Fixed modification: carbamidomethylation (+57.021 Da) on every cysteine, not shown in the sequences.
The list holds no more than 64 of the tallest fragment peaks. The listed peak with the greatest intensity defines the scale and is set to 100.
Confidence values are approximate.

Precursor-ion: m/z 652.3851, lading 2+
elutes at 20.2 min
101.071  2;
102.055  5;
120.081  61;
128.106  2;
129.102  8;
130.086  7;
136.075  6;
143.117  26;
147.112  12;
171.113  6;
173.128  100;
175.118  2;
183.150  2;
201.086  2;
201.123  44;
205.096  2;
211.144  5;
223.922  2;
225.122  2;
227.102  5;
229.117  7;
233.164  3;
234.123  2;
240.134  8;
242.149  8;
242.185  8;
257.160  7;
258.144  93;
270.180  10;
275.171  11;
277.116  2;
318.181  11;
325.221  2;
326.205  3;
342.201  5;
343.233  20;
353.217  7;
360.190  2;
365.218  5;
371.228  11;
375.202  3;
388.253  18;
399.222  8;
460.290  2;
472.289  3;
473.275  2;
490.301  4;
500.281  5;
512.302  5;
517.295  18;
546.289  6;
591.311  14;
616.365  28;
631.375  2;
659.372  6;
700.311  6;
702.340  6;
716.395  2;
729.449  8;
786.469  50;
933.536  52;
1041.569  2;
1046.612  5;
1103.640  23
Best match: SLGLFGIVELQK - 0.99
Elemental formula: C61H102N14O17; Error: +0.7 ppm; Intensity explained: 86%; Cleavages seen: 10 of 11; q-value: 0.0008; Protein's organism: Dictyostelium discoideum; Precursor neutral mass: 1302.756 Da; Order taken from the database: S1-L2
What each peak is: 173.128: a2+, 258.144: b3+, 120.081: Imm-F, 933.536: y8+, 786.469: y7+, 201.123: b2+, 616.365: y5+, 143.117: int. LG-CO, 1103.640: y10+, 343.233: a4+, 517.295: y4+, 388.253: y3+, 147.112: y1+, 275.171: y2+, 371.228: b4+, 318.181: int. GLF, 270.180: int. GIV, 129.102: y1-H2O+, 240.134: b3-H2O+, 729.449: y6+, 242.149: int. LQ, 399.222: int. GIVE, 353.217: b4-H2O+, 229.117: int. VE, 257.160: y2-H2O+, 130.086: y1-NH3+, 171.113: int. LG, 102.055: Imm-E, 342.201: int. IVE, 500.281: b5-H2O+, 1046.612: y9+, 375.202: int. GLFG, 101.071: Imm-Q, 205.096: int. FG

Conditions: The study covers Dictyostelium discoideum and Salmonella enterica subsp. enterica serovar Typhimurium str. 14028S. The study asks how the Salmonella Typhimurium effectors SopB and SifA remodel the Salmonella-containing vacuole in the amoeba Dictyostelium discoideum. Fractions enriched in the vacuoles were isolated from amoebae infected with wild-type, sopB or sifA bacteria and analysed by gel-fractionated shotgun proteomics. Vacuole-enriched fractions run on NuPAGE 4-12% gel, each lane cut into 10 slices, reduced, alkylated, in-gel trypsin digestion, C18 desalting; nano-LC (EASY-nLC 1000, 15 cm C18, 30 min gradient) on Q Exactive Plus, DDA top-10 HCD. Recorded for this sample: fraction: gel slice 5. Protease used: trypsin. MS/MS fragmentation: HCD.